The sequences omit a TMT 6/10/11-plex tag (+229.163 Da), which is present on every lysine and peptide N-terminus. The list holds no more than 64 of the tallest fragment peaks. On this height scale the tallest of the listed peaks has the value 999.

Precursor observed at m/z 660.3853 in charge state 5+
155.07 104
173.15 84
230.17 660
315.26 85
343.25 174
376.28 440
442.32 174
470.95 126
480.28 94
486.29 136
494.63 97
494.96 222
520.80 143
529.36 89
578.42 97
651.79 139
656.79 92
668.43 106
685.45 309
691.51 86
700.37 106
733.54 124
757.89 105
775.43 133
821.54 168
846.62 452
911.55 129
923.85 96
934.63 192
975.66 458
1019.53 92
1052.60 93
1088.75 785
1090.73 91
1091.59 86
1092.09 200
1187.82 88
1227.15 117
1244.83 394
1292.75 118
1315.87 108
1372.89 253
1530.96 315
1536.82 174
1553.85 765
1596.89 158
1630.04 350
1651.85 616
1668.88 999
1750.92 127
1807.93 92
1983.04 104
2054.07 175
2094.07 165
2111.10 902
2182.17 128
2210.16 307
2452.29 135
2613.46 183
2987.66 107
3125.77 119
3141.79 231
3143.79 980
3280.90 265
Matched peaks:
376.28: y1
733.54: y2
846.62: y3
975.66: y4
1088.75: y5
1187.82: y6
1244.83: y7
1315.87: y8
1372.89: y9
1530.96: y11
1630.04: y12
2613.46: y20
343.25: b1
442.32: b2
529.36: b3
685.45: b4
911.55: b6
520.80: b7++
480.28: b10+++
1553.85: b11
1668.88: b12
1983.04: b16
2054.07: b17
2111.10: b18
2210.16: b19
2452.29: b21
668.43: b4-NH3
1292.75: b9-NH3
1536.82: b11-NH3
1651.85: b12-NH3
1750.92: b13-NH3
1807.93: b14-NH3
2094.07: b18-NH3
315.26: a1
2182.17: a19
656.79: precursor-H2O^5
230.17: whole tag
Ranking:
1. IVSRPEELREDDVGTGAGVLEIKK: 0.99
Elemental formula: C136[13C]12H252N35[15N]3O45
Theoretical neutral mass: 3296.8912 Da
Error: -0.3 ppm
Matched intensity: 71%
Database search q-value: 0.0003
Species: Canis lupus
Neutral mass: 3296.890 Da

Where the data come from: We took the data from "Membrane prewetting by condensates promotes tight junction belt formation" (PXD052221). Source organism: Canis lupus familiaris. Recorded for this sample: strain: MDCK-II. Cleaved with trypsin. The instrument in this experiment was Orbitrap Fusion Lumos.